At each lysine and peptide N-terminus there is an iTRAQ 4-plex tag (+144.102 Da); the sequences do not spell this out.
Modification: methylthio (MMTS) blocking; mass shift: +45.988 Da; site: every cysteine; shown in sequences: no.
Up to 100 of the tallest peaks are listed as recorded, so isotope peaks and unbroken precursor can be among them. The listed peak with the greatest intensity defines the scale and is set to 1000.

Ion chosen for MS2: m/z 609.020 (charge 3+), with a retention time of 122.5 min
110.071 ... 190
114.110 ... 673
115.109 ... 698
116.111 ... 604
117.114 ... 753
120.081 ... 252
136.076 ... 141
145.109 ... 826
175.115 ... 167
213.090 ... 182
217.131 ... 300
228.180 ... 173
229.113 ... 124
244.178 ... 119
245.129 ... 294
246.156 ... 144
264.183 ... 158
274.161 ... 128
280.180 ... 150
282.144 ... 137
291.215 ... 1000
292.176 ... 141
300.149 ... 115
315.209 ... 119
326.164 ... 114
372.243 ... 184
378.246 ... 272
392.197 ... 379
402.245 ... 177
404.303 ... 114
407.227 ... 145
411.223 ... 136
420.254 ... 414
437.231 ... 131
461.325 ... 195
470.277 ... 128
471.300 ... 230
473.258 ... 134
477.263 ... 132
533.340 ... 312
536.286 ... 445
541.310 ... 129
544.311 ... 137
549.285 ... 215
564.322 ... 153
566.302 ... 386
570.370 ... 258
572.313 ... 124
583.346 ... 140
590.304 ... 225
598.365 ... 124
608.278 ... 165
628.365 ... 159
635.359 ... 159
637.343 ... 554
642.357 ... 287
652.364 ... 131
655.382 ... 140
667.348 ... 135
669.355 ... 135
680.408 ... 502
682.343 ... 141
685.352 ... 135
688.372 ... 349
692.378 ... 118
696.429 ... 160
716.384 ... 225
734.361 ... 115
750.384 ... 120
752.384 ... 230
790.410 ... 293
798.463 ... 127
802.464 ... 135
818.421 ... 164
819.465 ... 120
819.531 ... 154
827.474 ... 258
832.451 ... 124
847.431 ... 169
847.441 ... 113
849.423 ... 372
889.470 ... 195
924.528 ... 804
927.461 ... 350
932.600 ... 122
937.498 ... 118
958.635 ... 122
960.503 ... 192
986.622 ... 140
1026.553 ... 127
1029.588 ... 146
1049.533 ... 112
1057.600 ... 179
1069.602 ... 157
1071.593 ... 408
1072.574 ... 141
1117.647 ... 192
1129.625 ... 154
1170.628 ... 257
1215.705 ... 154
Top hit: LPDLLPYAAEHGLK
Conf.: 0.90
Modifications: only the fixed ones
Chemical formula: C80[13C]6H137N19[15N]2O22
Calculated monoisotopic mass: 1824.0389 Da
Explained intensity: 25%
Backbone bonds with an ion: 6 of 13
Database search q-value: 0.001
Protein's organism: Acidithiobacillus ferrooxidans
Measured neutral mass: 1824.038 Da
Residues the ladder does not order: L1-D3, P6-A8, A9-H11
Labelled peaks: immonium H at 110.071, reporter at 114.110, reporter at 115.109, reporter at 116.111, reporter at 117.114, immonium Y at 136.076, tag ion at 145.109, y1 at 291.215, y2 at 404.303, y3 at 461.325, b3 at 470.277, b5 at 696.429, y6 at 798.463, y9 at 1129.625
Probably mixed in: TRQGEMPLVEALAAHYEITR, 4+, precursor 608.08. Ions: b5 at 716.384, y6 at 818.421, b6 at 847.431, y8 at 960.503

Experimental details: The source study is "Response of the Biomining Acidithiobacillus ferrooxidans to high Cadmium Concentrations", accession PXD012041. The specimen is from Acidithiobacillus ferrooxidans ATCC 53993. Recorded for this sample: strain: ATCC 53993; material: cells; itraq mix: control (114), adapted to 100 mM CdSO4 (115), 60 min shock in 75 mM CdSO4 (116). The peptides result from digestion with trypsin. Acquisition was done on TripleTOF 5600.